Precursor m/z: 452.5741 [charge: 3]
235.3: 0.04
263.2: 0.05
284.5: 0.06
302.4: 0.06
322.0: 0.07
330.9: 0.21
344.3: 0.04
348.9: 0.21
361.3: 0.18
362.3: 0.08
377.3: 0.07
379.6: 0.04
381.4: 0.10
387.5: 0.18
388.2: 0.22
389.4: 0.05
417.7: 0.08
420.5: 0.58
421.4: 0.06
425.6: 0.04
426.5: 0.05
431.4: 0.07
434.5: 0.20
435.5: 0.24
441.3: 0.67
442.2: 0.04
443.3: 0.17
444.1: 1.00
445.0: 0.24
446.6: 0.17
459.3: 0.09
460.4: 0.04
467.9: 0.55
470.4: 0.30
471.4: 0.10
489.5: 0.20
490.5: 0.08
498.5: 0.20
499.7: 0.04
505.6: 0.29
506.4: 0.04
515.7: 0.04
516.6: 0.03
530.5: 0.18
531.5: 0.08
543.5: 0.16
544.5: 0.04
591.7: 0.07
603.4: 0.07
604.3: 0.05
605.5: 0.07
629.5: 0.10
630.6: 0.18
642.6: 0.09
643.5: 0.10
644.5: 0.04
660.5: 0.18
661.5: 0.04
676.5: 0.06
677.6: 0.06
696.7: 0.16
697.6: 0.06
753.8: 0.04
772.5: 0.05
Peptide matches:
* KLDLPEGNQWR (confidence 99%)
Modifications: none | Elemental formula: C60H94N18O18 | Calculated mass: 1354.6993 Da | Precursor mass error: +0.8 ppm | Matched intensity: 34% | Bond coverage: 6 of 10 | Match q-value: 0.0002 | Precursor neutral mass: 1354.700 Da | Residues whose order the peaks leave open: K1-L4, W10-R11
Labelled peaks: y(2) at 361.3 | y(4) at 603.4 | y(5) at 660.5 | y(5)^2 at 330.9 | y(7)^2 at 444.1 | b(4) at 470.4 | b(5)^2 at 284.5 | b(6) at 696.7 | b(6)^2 at 348.9 | b(8)^2 at 434.5 | b(9)^2 at 498.5 | y(3) or b(9)-H2O^2 at 489.5 | y(5)+i at 661.5 | b(6)+i at 697.6

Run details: Material from Selaginella moellendorffii was analysed. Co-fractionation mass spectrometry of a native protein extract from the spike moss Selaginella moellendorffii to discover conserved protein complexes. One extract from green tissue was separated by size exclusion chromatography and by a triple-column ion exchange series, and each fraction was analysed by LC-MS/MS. The sample: run type: fraction series; material: green tissue; extract: native protein extract, size exclusion chromatography; fraction: SEC fraction 06. The enzyme used for digestion was trypsin. The spectra were recorded on Orbitrap Fusion Lumos. MS2 resolution: low (0.5 m/z tolerance).